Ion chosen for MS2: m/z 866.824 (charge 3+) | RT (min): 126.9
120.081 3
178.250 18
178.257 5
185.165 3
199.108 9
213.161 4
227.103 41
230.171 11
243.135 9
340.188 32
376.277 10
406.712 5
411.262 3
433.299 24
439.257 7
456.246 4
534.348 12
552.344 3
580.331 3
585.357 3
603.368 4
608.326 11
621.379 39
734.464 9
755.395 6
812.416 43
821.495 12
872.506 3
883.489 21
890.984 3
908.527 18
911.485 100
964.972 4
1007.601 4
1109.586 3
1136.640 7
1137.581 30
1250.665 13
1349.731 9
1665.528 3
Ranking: {"[+229.1629]-GTGYFGVPELVIEVSSISTGK[+229.1629]": 0.99}
PTMs: a TMT 6/10/11-plex tag on the N-terminus and a TMT 6/10/11-plex tag on K21 | Formula: C113[13C]8H194N24[15N]2O36 | Bonds covered: 16 of 20 | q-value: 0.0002 | Organism: Desulfitobacterium hafniense | Neutral mass: 2597.450 Da
Assignments:
F immonium 120.081
int LV-CO 185.165
int PE-CO 199.108
int LV 213.161
int PE 227.103
tag ion 230.171
int EL 243.135
int PEL 340.188
y1 376.277
y2 433.299
int VPEL 439.257
y3 534.348
int PELVI 552.344
a4 580.331
y4-H2O 603.368
b4 608.326
y4 621.379
y5 734.464
b5 755.395
b6 812.416
y6 821.495
a7 883.489
y7 908.527
b7 911.485
y8 1007.601
a9 1109.586
y9 1136.640
b9 1137.581
b10 1250.665
b11 1349.731

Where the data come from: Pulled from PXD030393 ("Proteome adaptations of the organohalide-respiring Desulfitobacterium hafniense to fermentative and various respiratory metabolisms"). The sample comes from Desulfitobacterium hafniense DCB-2. Experimental condition: strain: DCB-2; material: cells; extract: OFF-Gel peptide fraction; fraction: 02. The proteins had been digested by trypsin. Instrument and fragmentation method: Orbitrap Fusion Lumos, HCD.